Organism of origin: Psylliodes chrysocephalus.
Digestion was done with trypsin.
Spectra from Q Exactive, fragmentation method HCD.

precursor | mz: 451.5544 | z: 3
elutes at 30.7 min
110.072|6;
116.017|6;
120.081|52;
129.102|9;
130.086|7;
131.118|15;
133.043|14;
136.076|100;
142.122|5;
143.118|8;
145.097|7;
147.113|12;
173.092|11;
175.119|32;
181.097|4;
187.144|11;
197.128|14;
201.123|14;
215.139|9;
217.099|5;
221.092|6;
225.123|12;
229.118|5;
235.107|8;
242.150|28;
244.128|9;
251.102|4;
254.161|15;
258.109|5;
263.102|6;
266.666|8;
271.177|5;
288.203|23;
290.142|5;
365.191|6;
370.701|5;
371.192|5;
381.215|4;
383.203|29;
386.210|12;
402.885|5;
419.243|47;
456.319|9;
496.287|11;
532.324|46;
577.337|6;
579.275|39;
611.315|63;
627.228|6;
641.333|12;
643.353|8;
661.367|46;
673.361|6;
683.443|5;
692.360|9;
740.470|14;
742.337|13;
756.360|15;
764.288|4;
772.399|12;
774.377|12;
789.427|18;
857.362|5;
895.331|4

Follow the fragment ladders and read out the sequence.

Precursor: m/z 451.5544; charge: 3+; neutral mass: 1351.641 Da.

From the C-terminus, the y series, with water plus one proton (19.018) as its origin:
y1 175.119: +156.101 = R
y2 288.203: +113.084 = L/I
y3 419.243: +131.040 = M
y4 579.275: +160.032 = C(+57.02)
y5 742.337: +163.062 = Y
y6 857.362: +115.025 = D
Beyond the last y ion, up to the whole peptide (MH+): 495.29 = an unresolved gap

b ions: N-terminus first, starting mass one proton (1.007):
b2 254.161: +253.154 = possibly P + R
b3 383.203: +129.042 = E
b4 496.287: +113.084 = L/I
b5 611.315: +115.028 = D
b6 774.377: +163.062 = Y

That gives [253.154]ELDYC[+57.0215]MLR; these steps do not settle the rest. Mass does not tell L from I, so L stands for either.

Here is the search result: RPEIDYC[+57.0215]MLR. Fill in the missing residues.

253.154 Da is RP, whose residues add up to 253.154.
Whole peptide: calculated 1351.638 Da, measured 1351.641.

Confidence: 0.99
What each peak is:
133.043 → Imm-C(cam)
136.076 → Imm-Y
175.119 → y1+
201.123 → ID-CO internal
229.118 → ID internal
254.161 → b2+
271.177 → y2-NH3+
288.203 → y2+
290.142 → y4++
365.191 → b3-H2O+
383.203 → b3+
419.243 → y3+
496.287 → b4+
579.275 → y4+
611.315 → b5+
742.337 → y5+
756.360 → b6-H2O+
774.377 → b6+
857.362 → y6+
Likely also present: IQEPLFR [z=2] - b2+ 242.150, b3+ 371.192, y4+ 532.324, y5+ 661.367, y6+ 789.427